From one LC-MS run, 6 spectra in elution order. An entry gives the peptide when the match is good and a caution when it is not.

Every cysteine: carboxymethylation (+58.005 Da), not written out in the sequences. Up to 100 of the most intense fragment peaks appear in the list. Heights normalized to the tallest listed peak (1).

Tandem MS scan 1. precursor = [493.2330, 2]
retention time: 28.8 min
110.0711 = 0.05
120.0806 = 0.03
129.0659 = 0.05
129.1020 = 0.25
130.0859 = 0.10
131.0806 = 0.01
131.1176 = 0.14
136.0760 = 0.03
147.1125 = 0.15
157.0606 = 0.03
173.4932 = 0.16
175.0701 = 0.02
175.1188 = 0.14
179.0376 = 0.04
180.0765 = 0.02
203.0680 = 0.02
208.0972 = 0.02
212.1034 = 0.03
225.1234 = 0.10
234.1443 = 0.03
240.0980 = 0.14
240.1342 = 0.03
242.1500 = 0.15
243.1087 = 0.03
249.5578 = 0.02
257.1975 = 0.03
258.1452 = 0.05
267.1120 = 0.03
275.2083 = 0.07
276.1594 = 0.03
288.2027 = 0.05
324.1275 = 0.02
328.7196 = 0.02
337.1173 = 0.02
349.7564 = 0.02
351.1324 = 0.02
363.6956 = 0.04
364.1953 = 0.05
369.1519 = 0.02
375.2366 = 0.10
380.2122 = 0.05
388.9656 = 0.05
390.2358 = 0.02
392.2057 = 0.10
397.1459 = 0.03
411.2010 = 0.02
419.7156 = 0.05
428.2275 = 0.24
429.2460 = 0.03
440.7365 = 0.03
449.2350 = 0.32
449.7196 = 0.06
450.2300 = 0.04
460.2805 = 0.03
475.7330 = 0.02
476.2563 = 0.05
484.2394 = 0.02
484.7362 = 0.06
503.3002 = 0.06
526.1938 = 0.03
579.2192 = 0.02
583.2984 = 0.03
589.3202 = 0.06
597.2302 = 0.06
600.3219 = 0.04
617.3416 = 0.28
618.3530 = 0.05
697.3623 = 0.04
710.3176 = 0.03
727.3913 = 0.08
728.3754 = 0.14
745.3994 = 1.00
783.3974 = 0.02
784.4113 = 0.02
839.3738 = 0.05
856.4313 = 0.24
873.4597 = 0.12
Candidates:
1) SDGHEALEK	99%
Modifications: none
Precursor error: +0.2 ppm
Intensity explained: 20%
Measured neutral mass: 984.451 Da
Peptide ends: one end was not made by the enzyme
Interpreted peaks:
ion	m/z
imm H	110.0711
y1-H2O	129.1020
y1-NH3	130.0859
y1	147.1125
a2	175.0701
b2	203.0680
y2-H2O	258.1452
y2	276.1594
y6++	363.6956
a4	369.1519
y7++	392.2057
b4	397.1459
y8++	449.7196
y4	460.2805
b5	526.1938
b6-H2O	579.2192
y5	589.3202
b6	597.2302
b7	710.3176
y7	783.3974

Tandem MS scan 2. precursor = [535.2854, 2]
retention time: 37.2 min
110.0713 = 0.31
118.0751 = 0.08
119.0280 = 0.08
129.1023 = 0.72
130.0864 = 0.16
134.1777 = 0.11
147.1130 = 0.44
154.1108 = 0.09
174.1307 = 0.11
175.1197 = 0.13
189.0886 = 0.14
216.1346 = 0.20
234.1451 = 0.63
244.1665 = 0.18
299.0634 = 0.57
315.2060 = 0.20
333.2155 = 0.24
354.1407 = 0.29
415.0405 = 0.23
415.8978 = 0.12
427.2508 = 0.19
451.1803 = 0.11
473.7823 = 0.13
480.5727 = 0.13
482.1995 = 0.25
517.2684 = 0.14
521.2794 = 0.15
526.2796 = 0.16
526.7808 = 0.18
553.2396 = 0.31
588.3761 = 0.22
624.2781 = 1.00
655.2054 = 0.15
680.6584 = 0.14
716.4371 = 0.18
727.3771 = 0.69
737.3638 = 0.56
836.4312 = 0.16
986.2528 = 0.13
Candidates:
1) (+27.99)-STHQAAIVSK	60%
2) S(+27.99)THQAAIVSK	20%
3) ST(+27.99)HQAAIVSK	5%
Too few site-determining ions to place the modification firmly.
Measured neutral mass: 1068.556 Da
Interpreted peaks for the leading candidate:
ion	m/z
imm H	110.0713
y1-H2O	129.1023
y1-NH3	130.0864
y1	147.1130
a2	189.0886
y2-H2O	216.1346
y2	234.1451
y3-H2O	315.2060
y3	333.2155
b3	354.1407
y8++	427.2508
b4	482.1995
parent-H2O++	526.2796
parent-NH3++	526.7808
b5	553.2396
y6	588.3761
b6	624.2781
y7	716.4371
b7	737.3638
b8	836.4312

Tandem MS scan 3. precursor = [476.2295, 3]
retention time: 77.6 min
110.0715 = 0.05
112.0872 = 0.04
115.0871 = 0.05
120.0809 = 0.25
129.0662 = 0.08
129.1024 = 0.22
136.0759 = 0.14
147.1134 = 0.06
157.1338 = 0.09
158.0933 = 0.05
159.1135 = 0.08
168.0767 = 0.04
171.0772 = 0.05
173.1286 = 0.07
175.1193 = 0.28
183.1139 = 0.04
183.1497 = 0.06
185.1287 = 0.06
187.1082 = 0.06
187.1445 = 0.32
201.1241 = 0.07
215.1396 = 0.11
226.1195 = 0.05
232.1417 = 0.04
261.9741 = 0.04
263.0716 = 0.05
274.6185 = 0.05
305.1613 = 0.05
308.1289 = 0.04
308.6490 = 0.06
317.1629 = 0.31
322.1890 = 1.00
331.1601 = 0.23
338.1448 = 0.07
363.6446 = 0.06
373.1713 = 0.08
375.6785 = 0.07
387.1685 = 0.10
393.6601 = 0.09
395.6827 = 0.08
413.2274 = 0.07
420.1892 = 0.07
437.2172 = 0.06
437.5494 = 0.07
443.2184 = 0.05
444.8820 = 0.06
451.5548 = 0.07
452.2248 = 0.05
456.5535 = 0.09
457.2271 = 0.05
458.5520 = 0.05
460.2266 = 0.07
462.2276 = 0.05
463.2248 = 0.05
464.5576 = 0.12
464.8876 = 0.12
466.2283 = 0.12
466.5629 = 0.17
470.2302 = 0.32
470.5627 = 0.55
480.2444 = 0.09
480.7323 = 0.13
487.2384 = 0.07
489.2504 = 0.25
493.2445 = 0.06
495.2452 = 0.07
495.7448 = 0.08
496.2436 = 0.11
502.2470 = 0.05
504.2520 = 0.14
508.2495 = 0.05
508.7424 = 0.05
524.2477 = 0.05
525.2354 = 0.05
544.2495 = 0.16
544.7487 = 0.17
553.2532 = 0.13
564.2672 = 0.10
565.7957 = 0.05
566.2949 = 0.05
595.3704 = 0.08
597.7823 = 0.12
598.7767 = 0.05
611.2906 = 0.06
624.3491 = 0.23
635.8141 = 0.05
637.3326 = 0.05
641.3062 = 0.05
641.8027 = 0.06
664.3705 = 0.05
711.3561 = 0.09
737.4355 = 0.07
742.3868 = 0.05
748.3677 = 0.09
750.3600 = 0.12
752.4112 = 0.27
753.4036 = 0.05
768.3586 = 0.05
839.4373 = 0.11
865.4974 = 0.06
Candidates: not identified
Measured neutral mass: 1425.667 Da

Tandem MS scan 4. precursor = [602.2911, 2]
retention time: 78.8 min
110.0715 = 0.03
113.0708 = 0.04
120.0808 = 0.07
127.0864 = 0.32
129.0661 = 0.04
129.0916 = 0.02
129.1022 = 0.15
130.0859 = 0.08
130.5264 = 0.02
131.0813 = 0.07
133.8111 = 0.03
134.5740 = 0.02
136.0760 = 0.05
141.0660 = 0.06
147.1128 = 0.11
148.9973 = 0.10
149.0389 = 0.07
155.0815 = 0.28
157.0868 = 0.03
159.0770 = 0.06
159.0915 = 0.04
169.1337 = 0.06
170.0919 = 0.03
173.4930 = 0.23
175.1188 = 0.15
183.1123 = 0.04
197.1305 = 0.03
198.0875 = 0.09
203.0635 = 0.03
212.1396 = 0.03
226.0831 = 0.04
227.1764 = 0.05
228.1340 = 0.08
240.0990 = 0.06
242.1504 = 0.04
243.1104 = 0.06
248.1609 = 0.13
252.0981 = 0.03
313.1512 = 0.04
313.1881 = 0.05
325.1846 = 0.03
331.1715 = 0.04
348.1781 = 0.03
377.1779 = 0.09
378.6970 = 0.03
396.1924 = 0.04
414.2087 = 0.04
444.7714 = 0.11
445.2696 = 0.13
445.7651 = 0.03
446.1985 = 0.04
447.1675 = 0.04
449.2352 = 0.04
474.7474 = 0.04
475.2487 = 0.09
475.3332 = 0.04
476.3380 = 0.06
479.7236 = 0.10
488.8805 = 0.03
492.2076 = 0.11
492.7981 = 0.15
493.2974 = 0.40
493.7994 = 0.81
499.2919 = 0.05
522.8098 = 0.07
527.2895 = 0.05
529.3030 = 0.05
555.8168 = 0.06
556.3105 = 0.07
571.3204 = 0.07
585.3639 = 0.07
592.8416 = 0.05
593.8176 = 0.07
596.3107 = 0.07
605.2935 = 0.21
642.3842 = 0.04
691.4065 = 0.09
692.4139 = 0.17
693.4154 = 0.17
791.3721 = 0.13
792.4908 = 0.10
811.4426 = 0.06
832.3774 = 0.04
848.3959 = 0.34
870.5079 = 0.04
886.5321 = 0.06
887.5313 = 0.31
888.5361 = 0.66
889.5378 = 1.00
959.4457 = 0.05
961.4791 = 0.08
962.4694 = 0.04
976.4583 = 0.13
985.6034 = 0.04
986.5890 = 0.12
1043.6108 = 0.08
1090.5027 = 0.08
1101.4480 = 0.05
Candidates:
1) INQGWLDS(+27.99)SR	20%
2) INQGWLDSS(+27.99)R	20%
Too few site-determining ions to place the modification firmly.
Measured neutral mass: 1202.568 Da
Interpreted peaks for the leading candidate:
ion	m/z
imm W	159.0915
y1	175.1188
b2	228.1340
y3	377.1779
y6++	396.1924
y8-H2O++	479.7236
y4	492.2076
y5	605.2935
y6	791.3721
y7	848.3959
y8-NH3	959.4457
y8	976.4583
y9	1090.5027

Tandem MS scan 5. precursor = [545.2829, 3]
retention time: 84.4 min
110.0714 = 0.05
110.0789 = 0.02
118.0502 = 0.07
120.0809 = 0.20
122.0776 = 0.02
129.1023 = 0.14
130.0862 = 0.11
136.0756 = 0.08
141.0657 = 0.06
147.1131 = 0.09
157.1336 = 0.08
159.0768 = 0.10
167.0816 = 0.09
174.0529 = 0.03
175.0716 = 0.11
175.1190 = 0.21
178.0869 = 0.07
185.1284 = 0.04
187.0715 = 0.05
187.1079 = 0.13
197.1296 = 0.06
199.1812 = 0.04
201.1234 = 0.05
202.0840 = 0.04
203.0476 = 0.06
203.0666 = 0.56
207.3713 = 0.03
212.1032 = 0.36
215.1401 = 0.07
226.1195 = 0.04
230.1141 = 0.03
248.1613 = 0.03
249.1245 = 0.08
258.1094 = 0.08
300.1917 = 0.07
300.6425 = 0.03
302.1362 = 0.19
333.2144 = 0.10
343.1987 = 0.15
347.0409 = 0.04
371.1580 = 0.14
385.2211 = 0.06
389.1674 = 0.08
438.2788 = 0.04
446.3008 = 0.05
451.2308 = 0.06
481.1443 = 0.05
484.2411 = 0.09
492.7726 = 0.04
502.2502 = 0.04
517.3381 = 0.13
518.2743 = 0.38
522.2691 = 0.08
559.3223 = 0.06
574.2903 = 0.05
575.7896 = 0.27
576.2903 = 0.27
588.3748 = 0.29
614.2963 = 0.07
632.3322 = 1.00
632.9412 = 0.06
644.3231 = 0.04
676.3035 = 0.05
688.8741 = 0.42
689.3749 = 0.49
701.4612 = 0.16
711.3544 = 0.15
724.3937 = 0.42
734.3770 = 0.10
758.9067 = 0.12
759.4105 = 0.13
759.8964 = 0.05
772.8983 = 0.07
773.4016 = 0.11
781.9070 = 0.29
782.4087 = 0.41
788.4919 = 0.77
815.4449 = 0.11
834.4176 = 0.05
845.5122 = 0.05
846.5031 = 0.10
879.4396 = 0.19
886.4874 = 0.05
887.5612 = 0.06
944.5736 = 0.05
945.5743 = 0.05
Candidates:
1) AS(+27.99)ALIDRPAPYFER	85%
Modifications: formylation on S2
Precursor error: +0.5 ppm
Intensity explained: 47%
Measured neutral mass: 1632.827 Da
Interpreted peaks:
ion	m/z
imm F	120.0809
imm Y	136.0756
a2	159.0768
y1	175.1190
b2	187.0715
y3++	226.1195
a3	230.1141
b3	258.1094
internal IDR	385.2211
y3	451.2308
y8++	518.2743
y9++	575.7896
y9++ isotope	576.2903
y4	614.2963
y10++	632.3322
y11++	688.8741
y11++ isotope	689.3749
y5	711.3544
y12++	724.3937
y13-H2O++	772.8983
y13-NH3++	773.4016
y13++	781.9070
y13++ isotope	782.4087
y7	879.4396

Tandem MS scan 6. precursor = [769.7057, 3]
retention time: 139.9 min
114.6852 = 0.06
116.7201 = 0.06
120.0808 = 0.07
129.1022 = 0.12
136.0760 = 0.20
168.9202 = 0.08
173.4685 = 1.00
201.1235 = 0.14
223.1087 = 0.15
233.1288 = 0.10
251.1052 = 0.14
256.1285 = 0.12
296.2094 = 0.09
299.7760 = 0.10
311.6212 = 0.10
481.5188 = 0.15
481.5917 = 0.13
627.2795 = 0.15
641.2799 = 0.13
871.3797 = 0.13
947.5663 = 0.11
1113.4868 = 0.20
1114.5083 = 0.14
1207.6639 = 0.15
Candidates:
1) SYYNVVLQNILETEN(+0.98)EYSK	85%
Modifications: deamidation on N15
Precursor error: -0.1 ppm
Intensity explained: 32%
Measured neutral mass: 2306.095 Da
Interpreted peaks:
ion	m/z
y1-H2O	129.1022
imm Y	136.0760
a2	223.1087
b2	251.1052
b5	627.2795
y5	641.2799
y7	871.3797
y9	1113.4868

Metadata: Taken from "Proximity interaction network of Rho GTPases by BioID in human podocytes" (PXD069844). This one is from Homo sapiens. Recorded for this sample: material: immortalized podocytes, streptavidin pulldown; treatment: BioID bait Rac1; genotype: nucleotide-free mutant. The digestion used trypsin. Instrument | Orbitrap Fusion.